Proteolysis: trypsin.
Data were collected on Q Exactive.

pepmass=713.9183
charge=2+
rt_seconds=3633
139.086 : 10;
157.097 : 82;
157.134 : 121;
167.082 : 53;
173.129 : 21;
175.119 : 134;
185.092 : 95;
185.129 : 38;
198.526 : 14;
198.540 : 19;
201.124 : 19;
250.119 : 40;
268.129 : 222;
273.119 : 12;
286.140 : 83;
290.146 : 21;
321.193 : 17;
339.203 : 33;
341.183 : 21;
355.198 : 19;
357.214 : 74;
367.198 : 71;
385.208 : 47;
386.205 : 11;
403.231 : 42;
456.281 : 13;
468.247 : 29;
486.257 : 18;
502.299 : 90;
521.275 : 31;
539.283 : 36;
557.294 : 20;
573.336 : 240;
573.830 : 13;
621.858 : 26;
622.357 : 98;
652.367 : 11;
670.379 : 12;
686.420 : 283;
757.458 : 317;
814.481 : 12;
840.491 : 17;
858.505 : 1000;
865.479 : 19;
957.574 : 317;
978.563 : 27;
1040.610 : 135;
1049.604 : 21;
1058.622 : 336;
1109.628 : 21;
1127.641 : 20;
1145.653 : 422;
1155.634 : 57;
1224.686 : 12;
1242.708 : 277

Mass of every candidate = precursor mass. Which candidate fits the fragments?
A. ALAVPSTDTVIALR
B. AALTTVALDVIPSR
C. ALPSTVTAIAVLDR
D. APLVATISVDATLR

Best fit: C
Matched fragment ions of the b and y series: 4 for A, 2 for B, 15 for C and 3 for D.

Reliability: firm
Peak identities: internal PS-CO 157.10, a(2)+ 157.13, internal PS-H2O 167.08, internal TV-CO 173.13, y(1)+ 175.12, internal PS 185.09, b(2)+ 185.13, internal TV 201.12, internal PST-H2O 268.13, y(2)-NH3+ 273.12, internal PST 286.14, y(2)+ 290.15, internal TAIA 357.21, internal PSTV 385.21, y(3)-NH3+ 386.21, y(3)+ 403.23, internal PSTVT 486.26, y(4)+ 502.30, internal PSTVTA 557.29, y(5)+ 573.34, y(12)++ 621.86, b(7)-H2O+ 652.37, b(7)+ 670.38, y(6)+ 686.42, y(7)+ 757.46, y(8)-H2O+ 840.49, y(8)+ 858.51, y(9)+ 957.57, y(10)-H2O+ 1040.61, y(10)+ 1058.62, y(11)-H2O+ 1127.64, y(11)+ 1145.65, y(12)-H2O+ 1224.69, y(12)+ 1242.71